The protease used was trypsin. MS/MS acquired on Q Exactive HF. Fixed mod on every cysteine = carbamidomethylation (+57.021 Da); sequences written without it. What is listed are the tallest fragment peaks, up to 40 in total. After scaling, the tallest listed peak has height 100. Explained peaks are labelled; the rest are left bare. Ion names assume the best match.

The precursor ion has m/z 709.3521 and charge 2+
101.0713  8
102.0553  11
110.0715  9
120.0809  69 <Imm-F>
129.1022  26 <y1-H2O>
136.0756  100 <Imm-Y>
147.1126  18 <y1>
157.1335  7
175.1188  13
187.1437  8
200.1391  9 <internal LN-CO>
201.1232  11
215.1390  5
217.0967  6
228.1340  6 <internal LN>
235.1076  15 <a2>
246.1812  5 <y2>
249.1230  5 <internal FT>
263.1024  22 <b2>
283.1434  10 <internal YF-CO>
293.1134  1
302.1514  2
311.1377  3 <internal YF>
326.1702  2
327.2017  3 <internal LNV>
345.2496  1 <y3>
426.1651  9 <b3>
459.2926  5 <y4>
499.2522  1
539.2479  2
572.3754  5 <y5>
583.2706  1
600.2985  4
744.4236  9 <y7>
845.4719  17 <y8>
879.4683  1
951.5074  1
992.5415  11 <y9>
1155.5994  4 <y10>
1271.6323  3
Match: FDYFTGDLNVVK
Conf.: 0.99
Not ruled out: none in contention
Monoisotopic mass: 1416.6925 Da
Precursor mass error: -2.0 ppm
Order taken from the database: F1-D2, G6-D7